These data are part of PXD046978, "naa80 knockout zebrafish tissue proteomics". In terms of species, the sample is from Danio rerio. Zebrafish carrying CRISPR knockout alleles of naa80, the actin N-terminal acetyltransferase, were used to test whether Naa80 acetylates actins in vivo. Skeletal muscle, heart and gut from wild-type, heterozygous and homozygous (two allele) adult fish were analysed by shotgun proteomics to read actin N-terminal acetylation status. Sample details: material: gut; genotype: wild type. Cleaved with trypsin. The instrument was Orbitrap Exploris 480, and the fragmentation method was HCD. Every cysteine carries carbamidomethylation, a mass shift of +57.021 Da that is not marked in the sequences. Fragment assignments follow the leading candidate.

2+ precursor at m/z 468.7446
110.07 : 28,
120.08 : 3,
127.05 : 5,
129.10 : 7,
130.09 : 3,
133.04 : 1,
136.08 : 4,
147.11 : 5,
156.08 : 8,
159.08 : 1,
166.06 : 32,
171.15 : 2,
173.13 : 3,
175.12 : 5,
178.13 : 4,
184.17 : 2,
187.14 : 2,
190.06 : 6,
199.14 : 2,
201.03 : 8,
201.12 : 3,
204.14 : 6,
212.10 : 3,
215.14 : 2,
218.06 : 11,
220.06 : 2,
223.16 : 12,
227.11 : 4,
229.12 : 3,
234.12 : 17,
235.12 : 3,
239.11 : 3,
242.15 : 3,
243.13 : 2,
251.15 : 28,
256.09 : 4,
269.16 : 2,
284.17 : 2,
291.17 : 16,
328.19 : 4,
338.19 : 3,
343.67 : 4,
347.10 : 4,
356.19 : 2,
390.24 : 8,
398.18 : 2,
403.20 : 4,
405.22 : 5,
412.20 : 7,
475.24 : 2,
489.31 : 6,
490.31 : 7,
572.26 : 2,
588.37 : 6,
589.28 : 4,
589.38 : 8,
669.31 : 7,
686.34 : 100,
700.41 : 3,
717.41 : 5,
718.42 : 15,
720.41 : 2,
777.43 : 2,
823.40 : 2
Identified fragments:
110.07 → Imm-H
175.12 → y1
212.10 → PN internal
223.16 → a2
251.15 → b2
343.67 → y5 2+
398.18 → PNW internal
412.20 → y6 2+
475.24 → y3
572.26 → y4-NH3
589.28 → y4
669.31 → y5-NH3
686.34 → y5
823.40 → y6
Best hit: IHPNWNR, probability 98%
Modifications: none
Monoisotopic mass: 935.4726 Da
Precursor mass error: +2.2 ppm
Share of listed intensity explained: 44%
Bond coverage: 5 of 6
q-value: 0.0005
Protein's organism: Danio rerio
Specificity: one end was not made by the enzyme